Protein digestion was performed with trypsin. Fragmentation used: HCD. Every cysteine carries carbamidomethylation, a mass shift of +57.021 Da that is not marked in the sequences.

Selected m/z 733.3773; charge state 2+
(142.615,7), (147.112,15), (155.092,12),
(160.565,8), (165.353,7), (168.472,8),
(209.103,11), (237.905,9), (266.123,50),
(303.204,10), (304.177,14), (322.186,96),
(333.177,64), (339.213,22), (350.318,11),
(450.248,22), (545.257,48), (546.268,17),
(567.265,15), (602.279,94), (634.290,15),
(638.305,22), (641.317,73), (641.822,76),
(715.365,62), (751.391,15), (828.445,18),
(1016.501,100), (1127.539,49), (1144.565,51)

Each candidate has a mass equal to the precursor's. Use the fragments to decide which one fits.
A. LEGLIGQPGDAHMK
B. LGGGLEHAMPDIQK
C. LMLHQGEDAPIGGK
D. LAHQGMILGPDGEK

Answer: D, LAHQGMILGPDGEK. Matched b and y ion counts: 1 for A, 1 for B, 1 for C and 13 for D.

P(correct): 99%
Assigned peaks:
y1: 147.112
internal AH: 209.103
internal HQ: 266.123
b3-H2O: 304.177
b3: 322.186
y3: 333.177
b4: 450.248
y5: 545.257
y6: 602.279
b6: 638.305
y12 2+: 641.317
y12 2+ M+1: 641.822
y7: 715.365
b7: 751.391
y8: 828.445
y10: 1016.501
y11-NH3: 1127.539
y11: 1144.565